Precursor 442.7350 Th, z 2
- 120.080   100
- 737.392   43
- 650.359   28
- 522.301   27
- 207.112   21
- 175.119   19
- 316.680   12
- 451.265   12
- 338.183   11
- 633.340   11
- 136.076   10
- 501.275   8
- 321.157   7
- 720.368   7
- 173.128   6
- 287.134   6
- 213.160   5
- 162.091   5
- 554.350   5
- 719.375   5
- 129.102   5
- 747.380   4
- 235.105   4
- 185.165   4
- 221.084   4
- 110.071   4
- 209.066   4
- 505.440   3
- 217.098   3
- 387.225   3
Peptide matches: {"FSQAIYR": "99%"}
Modifications: none
Error: +0.3 ppm
Intensity explained: 81%
Backbone bonds with an ion: 6 of 6
Protein match: Cadherin-16 (CDH16, O75309)
Species: Homo sapiens
Measured neutral mass: 883.455 Da
Residues the ladder does not order: none
Peaks accounted for: y1 (175.119), y2 (338.183), y3 (451.265), y4 (522.301), y5 (650.359), y6 (737.392), b2 (235.105), y2-NH3 (321.157), y5-NH3 (633.340), y6-H2O (719.375), y6-NH3 (720.368), b2-H2O (217.098), a2 (207.112), int(SQA) (287.134), immonium F (120.080), immonium Y (136.076)

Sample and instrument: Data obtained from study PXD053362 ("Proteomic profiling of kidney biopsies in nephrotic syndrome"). Taxon: Homo sapiens. Kidney biopsies from children and adults with idiopathic nephrotic syndrome, classified as minimal change disease or focal segmental glomerulosclerosis across three age groups, were laser-microdissected into glomeruli and tubulointerstitium and analysed by label-free proteomics. The aim was to find proteomic patterns related to histological pattern and age. Sample details: material: laser-microdissected kidney biopsy tissue (FFPE); clinical group: idiopathic nephrotic syndrome. Proteolysis was carried out with trypsin. For these measurements the instrument was Orbitrap Exploris 480 and fragmentation was done by HCD.